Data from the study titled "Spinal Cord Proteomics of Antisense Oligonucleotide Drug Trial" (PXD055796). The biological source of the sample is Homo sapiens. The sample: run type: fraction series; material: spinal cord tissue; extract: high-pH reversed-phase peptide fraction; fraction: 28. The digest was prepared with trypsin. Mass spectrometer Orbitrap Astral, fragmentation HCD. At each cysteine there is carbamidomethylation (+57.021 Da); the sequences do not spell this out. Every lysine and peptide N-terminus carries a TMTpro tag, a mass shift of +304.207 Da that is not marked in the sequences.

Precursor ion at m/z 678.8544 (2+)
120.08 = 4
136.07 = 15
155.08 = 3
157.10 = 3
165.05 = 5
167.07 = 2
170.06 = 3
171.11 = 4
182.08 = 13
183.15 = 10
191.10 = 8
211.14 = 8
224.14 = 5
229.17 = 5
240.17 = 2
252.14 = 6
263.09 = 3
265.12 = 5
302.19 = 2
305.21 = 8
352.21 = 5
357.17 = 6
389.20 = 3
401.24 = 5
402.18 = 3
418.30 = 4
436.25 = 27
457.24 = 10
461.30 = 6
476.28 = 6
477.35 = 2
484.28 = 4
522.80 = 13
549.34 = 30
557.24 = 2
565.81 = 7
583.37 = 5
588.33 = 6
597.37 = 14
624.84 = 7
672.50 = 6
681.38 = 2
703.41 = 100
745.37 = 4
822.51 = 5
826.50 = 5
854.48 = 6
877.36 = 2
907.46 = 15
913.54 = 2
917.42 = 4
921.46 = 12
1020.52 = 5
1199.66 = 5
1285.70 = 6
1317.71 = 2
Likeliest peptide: MLPGPLMMY
ID confidence: 0.99
PTMs: only the fixed ones; Chemical formula: C56[13C]7H102N10[15N]2O14S3; Theoretical neutral mass: 1355.6976 Da; Share of listed intensity explained: 50%; Protein: Rho GTPase-activating protein 26 (ARHGAP26, Q9UNA1); Taxon: Homo sapiens; Measured neutral mass: 1355.694 Da; Specificity: one end was not made by the enzyme; Stretches of unproven order: P3-G4
Annotation:
120.08 = 4 unassigned
136.07 = 15 Y immonium
155.08 = 3 int(PG)
157.10 = 3 unassigned
165.05 = 5 unassigned
167.07 = 2 unassigned
170.06 = 3 unassigned
171.11 = 4 unassigned
182.08 = 13 y1
183.15 = 10 int(LP-CO)
191.10 = 8 unassigned
211.14 = 8 int(LP)
224.14 = 5 unassigned
229.17 = 5 unassigned
240.17 = 2 unassigned
252.14 = 6 unassigned
263.09 = 3 int(MM)
265.12 = 5 unassigned
302.19 = 2 unassigned
305.21 = 8 whole tag
352.21 = 5 unassigned
357.17 = 6 unassigned
389.20 = 3 unassigned
401.24 = 5 unassigned
402.18 = 3 unassigned
418.30 = 4 unassigned
436.25 = 27 b1
457.24 = 10 unassigned
461.30 = 6 unassigned
476.28 = 6 unassigned
477.35 = 2 unassigned
484.28 = 4 unassigned
522.80 = 13 unassigned
549.34 = 30 b2
557.24 = 2 y4
565.81 = 7 unassigned
583.37 = 5 unassigned
588.33 = 6 unassigned
597.37 = 14 unassigned
624.84 = 7 unassigned
672.50 = 6 unassigned
681.38 = 2 unassigned
703.41 = 100 b4
745.37 = 4 unassigned
822.51 = 5 unassigned
826.50 = 5 unassigned
854.48 = 6 unassigned
877.36 = 2 unassigned
907.46 = 15 unassigned
913.54 = 2 b6
917.42 = 4 unassigned
921.46 = 12 y8
1020.52 = 5 unassigned
1199.66 = 5 unassigned
1285.70 = 6 unassigned
1317.71 = 2 unassigned